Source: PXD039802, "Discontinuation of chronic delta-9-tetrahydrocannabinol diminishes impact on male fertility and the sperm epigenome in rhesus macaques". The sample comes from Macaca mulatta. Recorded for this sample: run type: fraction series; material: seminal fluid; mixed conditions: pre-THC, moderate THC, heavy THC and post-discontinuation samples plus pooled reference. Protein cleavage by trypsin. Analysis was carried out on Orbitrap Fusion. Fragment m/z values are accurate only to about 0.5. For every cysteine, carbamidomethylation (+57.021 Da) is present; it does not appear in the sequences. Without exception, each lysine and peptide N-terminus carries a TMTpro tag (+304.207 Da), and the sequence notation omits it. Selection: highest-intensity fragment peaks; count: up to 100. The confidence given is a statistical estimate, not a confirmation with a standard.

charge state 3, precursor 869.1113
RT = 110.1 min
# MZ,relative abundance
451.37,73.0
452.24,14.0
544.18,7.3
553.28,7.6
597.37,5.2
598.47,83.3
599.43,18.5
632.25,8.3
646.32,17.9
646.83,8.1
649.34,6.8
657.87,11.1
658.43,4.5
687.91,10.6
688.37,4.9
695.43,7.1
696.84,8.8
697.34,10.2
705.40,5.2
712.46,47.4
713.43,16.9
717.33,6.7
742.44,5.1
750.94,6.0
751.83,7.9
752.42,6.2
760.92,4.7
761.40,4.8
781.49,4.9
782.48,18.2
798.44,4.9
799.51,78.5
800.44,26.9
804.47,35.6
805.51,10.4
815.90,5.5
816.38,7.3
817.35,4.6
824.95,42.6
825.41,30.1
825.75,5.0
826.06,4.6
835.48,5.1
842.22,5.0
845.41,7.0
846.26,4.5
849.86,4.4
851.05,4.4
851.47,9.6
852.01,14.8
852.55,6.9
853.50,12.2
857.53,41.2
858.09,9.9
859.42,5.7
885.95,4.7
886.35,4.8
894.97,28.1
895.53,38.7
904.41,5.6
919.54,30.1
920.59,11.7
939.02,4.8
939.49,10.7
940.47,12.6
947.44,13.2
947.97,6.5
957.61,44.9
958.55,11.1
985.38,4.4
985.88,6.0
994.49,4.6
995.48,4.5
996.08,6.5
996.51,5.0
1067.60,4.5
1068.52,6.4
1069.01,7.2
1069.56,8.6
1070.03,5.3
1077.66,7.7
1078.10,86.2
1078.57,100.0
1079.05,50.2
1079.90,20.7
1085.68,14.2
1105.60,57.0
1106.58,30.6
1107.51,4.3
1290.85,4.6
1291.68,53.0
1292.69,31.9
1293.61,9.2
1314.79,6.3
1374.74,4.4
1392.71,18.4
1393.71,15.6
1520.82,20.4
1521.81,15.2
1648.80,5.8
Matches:
* DGDLVDWWTQQSASNFK [99%]
PTMs: only the fixed ones
Molecular formula: C105[13C]14H175N25[15N]4O36
Calculated mass: 2604.3106 Da
Mass error: +0.6 ppm
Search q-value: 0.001
Order taken from the database: D1-L4, S12-A13
Annotation:
| m/z | ion |
|---|---|
| 451.37 | y1 |
| 598.47 | y2 |
| 712.46 | y3 |
| 799.51 | y4 |
| 957.61 | y6 |
| 1085.68 | y7 |
| 1314.79 | y9 |
| 657.87 | y9^2+ |
| 750.94 | y10^2+ |
| 705.40 | b4 |
| 804.47 | b5 |
| 919.54 | b6 |
| 1105.60 | b7 |
| 1291.68 | b8 |
| 646.32 | b8^2+ |
| 1392.71 | b9 |
| 697.34 | b9^2+ |
| 1520.82 | b10 |
| 760.92 | b10^2+ |
| 1648.80 | b11 |
| 824.95 | b11^2+ |
| 947.44 | b14^2+ |
| 1078.10 | b16^2+ |
| 695.43 | y3-NH3 |
| 781.49 | y4-H2O |
| 782.48 | y4-NH3 |
| 853.50 | y5-NH3 |
| 940.47 | y6-NH3 |
| 1067.60 | y7-H2O |
| 1374.74 | b9-H2O |
| 687.91 | b9-H2O^2+ |
| 815.90 | b11-H2O^2+ |
| 859.42 | b12-H2O^2+ |
| 894.97 | b13-H2O^2+ |
| 1069.01 | b16-H2O^2+ |
| 452.24 | y1 iso1 |
| 599.43 | y2 iso1 |
| 713.43 | y3 iso1 |
| 800.44 | y4 iso1 |
| 805.51 | b5 iso1 |
| 920.59 | b6 iso1 |
| 958.55 | y6 iso1 |
| 1106.58 | b7 iso1 |
| 1292.69 | b8 iso1 |
| 1393.71 | b9 iso1 |
| 1521.81 | b10 iso1 |